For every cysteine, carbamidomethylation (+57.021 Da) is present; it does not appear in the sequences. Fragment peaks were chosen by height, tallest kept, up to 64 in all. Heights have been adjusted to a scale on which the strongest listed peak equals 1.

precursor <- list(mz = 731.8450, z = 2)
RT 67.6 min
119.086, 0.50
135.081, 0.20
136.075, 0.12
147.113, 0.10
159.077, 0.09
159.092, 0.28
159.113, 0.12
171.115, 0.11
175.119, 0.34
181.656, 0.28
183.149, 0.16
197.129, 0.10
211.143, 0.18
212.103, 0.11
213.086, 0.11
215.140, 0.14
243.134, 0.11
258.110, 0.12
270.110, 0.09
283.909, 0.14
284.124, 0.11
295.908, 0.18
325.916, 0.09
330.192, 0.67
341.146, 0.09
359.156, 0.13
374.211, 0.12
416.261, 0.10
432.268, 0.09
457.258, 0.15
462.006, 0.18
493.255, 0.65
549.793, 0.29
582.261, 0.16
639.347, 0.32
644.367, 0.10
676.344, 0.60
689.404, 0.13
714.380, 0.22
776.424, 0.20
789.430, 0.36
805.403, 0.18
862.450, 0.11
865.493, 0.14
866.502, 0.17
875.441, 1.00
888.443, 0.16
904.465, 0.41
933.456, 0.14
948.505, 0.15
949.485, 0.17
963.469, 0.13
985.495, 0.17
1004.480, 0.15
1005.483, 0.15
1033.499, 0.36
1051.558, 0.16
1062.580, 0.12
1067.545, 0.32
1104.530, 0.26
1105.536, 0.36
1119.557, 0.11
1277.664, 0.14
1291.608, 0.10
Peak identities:
175.119,y1+
676.344,y5+
789.430,y6+
904.465,y7+
1033.499,y8+
1104.530,y9+
258.110,b3+
359.156,b4+
341.146,b4-H2O+
1105.536,y9+ iso1
Interpretation: AADTAEDLPEQFR, confident, 99%
Chemical formula: C62H95N17O24
Calculated monoisotopic mass: 1461.6736 Da
Matched intensity: 22%
Backbone bonds with an ion: 7 of 12
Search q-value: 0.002
Protein match: Lysine--tRNA ligase 1 (lysS1, P9WFU9)
Location: 3-15
Species: Mycobacterium tuberculosis
Peptide ends: one end was not made by the enzyme
Order taken from the database: A1-D3, P9-F12

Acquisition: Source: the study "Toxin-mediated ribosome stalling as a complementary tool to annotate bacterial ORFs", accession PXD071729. Derived from Mycobacterium tuberculosis H37Rv. Cleavage enzyme: trypsin. These spectra were measured on Orbitrap Eclipse.